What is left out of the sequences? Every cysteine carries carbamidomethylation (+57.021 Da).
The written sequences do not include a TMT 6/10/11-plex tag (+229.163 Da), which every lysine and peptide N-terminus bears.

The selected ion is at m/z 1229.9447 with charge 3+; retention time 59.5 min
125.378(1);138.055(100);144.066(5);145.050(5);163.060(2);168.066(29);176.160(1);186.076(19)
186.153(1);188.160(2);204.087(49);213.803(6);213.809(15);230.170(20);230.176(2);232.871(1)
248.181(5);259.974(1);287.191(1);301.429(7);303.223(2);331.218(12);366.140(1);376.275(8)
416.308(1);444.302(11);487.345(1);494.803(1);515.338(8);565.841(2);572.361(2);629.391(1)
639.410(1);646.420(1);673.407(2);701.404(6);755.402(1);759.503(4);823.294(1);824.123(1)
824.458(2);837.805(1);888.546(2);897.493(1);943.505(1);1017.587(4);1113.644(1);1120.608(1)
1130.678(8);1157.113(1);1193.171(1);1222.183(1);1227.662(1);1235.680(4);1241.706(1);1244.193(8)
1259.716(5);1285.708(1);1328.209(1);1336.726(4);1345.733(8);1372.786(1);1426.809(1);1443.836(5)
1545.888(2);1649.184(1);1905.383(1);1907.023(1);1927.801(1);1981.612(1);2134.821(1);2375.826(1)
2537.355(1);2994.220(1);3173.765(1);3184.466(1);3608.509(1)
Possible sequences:
- TLAGENQTALEIEELNRK plus an N-glycan near 1200 Da; its composition is open (prob. 90%)
Annotation:
138.06: ox HexNAc fragment
204.09: ox HexNAc
168.07: ox HexNAc-2H2O
230.17: cleaved tag
186.08: ox HexNAc-H2O
331.22: b1
444.30: b2
515.34: b3
1345.73: Y1²⁺
1130.68: y7
376.28: y1
1244.19: Y0²⁺
701.40: b5
144.07: ox HexNAc fragment
1443.84: y10
1259.72: y8
759.50: y4
1017.59: y6
572.36: b4
888.55: y5
565.84: y7²⁺
303.22: a1
673.41: a5
897.49: Y1³⁺
646.42: y3
1113.64: y7-NH3
416.31: a2
943.51: b7
1426.81: y10-NH3
629.39: y3-NH3
487.35: a3
366.14: ox HexHexNAc
1241.71: y8-H2O

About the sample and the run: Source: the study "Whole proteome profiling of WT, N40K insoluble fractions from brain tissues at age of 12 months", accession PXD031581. Species: Mus musculus. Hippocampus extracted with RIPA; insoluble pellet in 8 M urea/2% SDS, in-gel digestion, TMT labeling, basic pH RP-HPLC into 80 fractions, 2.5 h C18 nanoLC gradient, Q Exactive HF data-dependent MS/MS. Sample conditions: run type: fraction series; material: hippocampus; time: 12 months of age; extract: RIPA-insoluble fraction (8 M urea, 2% SDS); tmt mix: wild type and N40K transgenic; fraction: 35. Proteolysis: trypsin. The fragmentation method was HCD, and the measurements were made on Q Exactive HF.